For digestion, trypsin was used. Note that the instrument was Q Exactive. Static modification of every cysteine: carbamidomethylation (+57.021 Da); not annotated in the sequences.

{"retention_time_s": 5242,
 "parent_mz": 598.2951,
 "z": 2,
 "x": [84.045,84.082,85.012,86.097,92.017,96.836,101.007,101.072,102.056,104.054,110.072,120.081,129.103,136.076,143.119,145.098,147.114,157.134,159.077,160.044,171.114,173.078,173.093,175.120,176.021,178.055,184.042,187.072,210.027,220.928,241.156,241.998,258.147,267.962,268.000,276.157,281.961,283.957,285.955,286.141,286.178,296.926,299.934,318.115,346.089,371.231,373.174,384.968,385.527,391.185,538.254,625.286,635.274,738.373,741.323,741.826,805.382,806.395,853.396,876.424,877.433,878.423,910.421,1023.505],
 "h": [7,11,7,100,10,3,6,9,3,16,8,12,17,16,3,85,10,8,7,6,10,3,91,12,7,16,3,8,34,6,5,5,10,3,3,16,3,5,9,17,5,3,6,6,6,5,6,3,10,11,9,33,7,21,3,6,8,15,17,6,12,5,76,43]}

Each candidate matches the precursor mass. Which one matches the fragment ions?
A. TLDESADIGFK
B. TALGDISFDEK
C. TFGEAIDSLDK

B
Matched fragment ions of the b and y series: 1 for A, 11 for B and 1 for C.

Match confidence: 99%
Labelled peaks:
m/z 84.045: imm. E-H2O
m/z 84.082: imm. K-NH3
m/z 86.097: imm. L/I
m/z 102.056: imm. E
m/z 120.081: imm. F
m/z 129.103: y1-H2O
m/z 143.119: internal LG-CO
m/z 145.098: a2
m/z 147.114: y1
m/z 171.114: internal LG
m/z 173.093: b2
m/z 258.147: y2-H2O
m/z 276.157: y2
m/z 286.141: internal LGD
m/z 286.178: b3
m/z 373.174: y3-H2O
m/z 391.185: y3
m/z 538.254: y4
m/z 625.286: y5
m/z 738.373: y6
m/z 853.396: y7
m/z 910.421: y8
m/z 1023.505: y9